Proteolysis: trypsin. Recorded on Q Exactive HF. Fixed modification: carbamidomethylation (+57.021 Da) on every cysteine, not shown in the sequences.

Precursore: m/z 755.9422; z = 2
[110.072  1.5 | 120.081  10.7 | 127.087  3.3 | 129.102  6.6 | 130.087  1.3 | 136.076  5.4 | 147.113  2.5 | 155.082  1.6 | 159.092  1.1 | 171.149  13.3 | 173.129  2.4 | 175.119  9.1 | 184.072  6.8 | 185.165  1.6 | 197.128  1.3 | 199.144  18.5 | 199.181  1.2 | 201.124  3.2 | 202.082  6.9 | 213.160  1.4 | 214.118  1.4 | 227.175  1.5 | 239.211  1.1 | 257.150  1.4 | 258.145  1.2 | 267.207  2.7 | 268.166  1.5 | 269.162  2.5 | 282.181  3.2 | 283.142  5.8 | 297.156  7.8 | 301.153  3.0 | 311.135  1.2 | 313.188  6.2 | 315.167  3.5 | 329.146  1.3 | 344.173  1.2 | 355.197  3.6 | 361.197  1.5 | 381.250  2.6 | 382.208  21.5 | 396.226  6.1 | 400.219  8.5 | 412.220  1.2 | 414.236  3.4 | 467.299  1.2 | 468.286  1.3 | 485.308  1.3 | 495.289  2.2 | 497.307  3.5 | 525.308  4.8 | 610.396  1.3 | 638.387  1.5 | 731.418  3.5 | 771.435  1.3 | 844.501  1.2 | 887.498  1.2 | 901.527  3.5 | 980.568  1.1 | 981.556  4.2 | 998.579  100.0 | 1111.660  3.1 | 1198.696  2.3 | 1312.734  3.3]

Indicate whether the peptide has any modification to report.
No, there is none to report.

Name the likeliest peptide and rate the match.
#1 VVNSIPGLSGLIWR - secure

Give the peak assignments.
{"int. PG-CO": 127.087, "int. PG": 155.082, "imm(W)": 159.092, "a2+": 171.149, "int. SI-CO": 173.129, "y1+": 175.119, "int. NS-H2O": 184.072, "b2+": 199.144, "int. LI-CO": 199.181, "int. SI": 201.124, "int. NS": 202.082, "int. VN": 214.118, "int. LI": 227.175, "int. GLS": 258.145, "int. IPG": 268.166, "int. VNS-H2O": 283.142, "int. NSI-H2O": 297.156, "int. VNS": 301.153, "b3+": 313.188, "int. NSI": 315.167, "y2-NH3+": 344.173, "int. SIPG": 355.197, "y2+": 361.197, "int. IPGL": 381.250, "b4-H2O+": 382.208, "b4+": 400.219, "int. NSIP": 412.220, "int. VNSI": 414.236, "b5-H2O+": 495.289, "y6+": 731.418, "y7+": 844.501, "y8+": 901.527, "y9-H2O+": 980.568, "y9-NH3+": 981.556, "y9+": 998.579, "y10+": 1111.660, "y11+": 1198.696, "y12+": 1312.734}